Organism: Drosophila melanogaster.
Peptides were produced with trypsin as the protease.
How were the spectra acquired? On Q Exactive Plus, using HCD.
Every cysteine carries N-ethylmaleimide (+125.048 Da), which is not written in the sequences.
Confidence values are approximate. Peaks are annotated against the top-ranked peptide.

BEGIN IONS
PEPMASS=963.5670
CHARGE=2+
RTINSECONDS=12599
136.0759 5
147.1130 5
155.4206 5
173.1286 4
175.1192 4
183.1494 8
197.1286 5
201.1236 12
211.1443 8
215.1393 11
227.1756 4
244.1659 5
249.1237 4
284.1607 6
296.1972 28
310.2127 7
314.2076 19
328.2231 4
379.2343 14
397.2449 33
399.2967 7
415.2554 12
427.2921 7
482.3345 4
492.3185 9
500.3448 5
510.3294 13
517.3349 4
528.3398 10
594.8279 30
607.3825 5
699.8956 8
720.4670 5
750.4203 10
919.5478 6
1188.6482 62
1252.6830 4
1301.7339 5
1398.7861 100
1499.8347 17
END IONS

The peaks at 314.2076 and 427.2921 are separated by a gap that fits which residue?
Measured gap 113.0845 versus residue mass 113.0841: a match to leucine or isoleucine (L/I).

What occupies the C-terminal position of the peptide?
It is lysine (K).

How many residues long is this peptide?
19 amino acid residues.

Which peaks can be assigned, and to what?
y1	147.11
a2	173.13
internal PL-CO	183.15
internal LT-H2O	197.13
b2	201.12
internal PL	211.14
internal LT	215.14
internal IL	227.18
b3-H2O	296.20
internal ILT-H2O	310.21
b3	314.21
internal ILT	328.22
a4	399.30
internal SILT	415.26
b4	427.29
a5	500.34
b5-H2O	510.33
y5	517.33
b5	528.34
y12 2+	594.83
b6-H2O	607.38
y14 2+	699.90
b7-H2O	720.47
y15 2+	750.42
y9	919.55
y12	1188.65
y13	1301.73
y14	1398.79
y15	1499.83

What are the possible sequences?
- LSILTPLPGDTTSLSLAVK | very likely

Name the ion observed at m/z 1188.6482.
The m/z 1188.6482 peak is y12, meaning the last 12 residues (PGDTTSLSLAVK), charge 1+.